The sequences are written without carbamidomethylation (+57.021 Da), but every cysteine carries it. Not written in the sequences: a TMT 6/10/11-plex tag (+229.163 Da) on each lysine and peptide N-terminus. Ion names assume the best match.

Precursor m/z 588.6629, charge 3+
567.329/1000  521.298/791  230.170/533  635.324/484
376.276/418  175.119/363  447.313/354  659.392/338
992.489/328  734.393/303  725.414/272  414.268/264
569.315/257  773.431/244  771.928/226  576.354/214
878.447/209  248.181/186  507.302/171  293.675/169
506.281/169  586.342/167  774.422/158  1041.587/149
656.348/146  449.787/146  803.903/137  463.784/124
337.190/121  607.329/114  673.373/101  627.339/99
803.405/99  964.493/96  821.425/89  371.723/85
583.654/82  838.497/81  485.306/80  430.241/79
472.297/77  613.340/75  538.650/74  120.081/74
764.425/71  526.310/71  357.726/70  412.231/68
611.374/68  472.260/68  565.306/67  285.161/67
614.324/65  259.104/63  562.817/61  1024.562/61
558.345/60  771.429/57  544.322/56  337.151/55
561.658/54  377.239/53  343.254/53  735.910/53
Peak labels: 376.276 is y_1 +K | 447.313 is y_2 +A | 576.354 is y_3 +E | 343.254 is b_1 +L | 371.723 is b_4^2+ +REN | 463.784 is b_6^2+ +LA | 1041.587 is b_7 +D | 521.298 is b_7^2+ | 558.345 is y_3-H2O | 659.392 is y_4-CH4SO | 774.422 is y_5-CH4SO | 611.374 is b_3-NH3 | 725.414 is b_4-NH3 | 838.497 is b_5-NH3 | 1024.562 is b_7-NH3 | 567.329 is p-CH4SO^3+ | 230.170 is cleaved tag
Possible identities:
- LRENLADM[Oxidation]EAK	high
Formula: C69[13C]8H132N18[15N]2O24S; Monoisotopic mass: 1762.9653 Da; Matched intensity: 43%; Bonds covered: 7 of 10; From protein: CAP-Gly domain-containing linker protein 1 (CLIP1, P30622); Location: 898-908; Precursor neutral mass: 1762.967 Da; Order taken from the database: R2-N4, L5-A6

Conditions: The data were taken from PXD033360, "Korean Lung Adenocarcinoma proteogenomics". Sample from Homo sapiens. The sample: material: lung tissue; clinical group: never-smoker lung adenocarcinoma without EGFR or ALK alteration; extract: tryptic peptides, high-pH reversed-phase fraction, global proteome; fraction: 10. Enzymatic digestion was performed using trypsin. Spectra were acquired by HCD fragmentation; the instrument was Q Exactive.